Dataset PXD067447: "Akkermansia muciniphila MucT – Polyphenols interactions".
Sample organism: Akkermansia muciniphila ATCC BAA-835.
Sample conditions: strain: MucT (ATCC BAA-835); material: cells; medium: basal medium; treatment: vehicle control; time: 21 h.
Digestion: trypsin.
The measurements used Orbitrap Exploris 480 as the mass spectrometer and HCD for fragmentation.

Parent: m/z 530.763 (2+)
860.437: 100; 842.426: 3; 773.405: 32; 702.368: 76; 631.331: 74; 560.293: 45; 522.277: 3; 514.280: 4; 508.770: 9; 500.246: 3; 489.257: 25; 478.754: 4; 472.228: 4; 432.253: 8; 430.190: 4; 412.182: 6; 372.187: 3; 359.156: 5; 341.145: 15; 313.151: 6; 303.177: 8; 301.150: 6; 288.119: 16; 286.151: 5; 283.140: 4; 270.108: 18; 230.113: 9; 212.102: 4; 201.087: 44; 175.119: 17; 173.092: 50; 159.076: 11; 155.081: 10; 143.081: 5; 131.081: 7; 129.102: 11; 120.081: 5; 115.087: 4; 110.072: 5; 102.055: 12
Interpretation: AESAAAAWQR (99%)
PTMs: none; Molecular formula: C45H69N15O15; Intensity explained: 89%; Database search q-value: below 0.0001; Source protein: Tetratricopeptide TPR_2 repeat protein (Amuc_1240, B2URI0); Location: 483-492; Taxon: Akkermansia muciniphila; Measured neutral mass: 1059.511 Da
Ion assignments: 102.06 -> immonium E; 115.09 -> int AA-CO; 131.08 -> int SA-CO; 143.08 -> int AA; 159.08 -> int SA; 173.09 -> a(2); 175.12 -> y(1); 201.09 -> b(2); 212.10 -> int SAA-H2O; 230.11 -> int SAA; 270.11 -> b(3)-H2O; 286.15 -> y(2)-NH3; 288.12 -> b(3); 301.15 -> int SAAA; 303.18 -> y(2); 341.15 -> b(4)-H2O; 359.16 -> b(4); 412.18 -> b(5)-H2O; 430.19 -> b(5); 472.23 -> y(3)-NH3; 489.26 -> y(3); 560.29 -> y(4); 631.33 -> y(5); 702.37 -> y(6); 773.41 -> y(7); 842.43 -> y(8)-H2O; 860.44 -> y(8)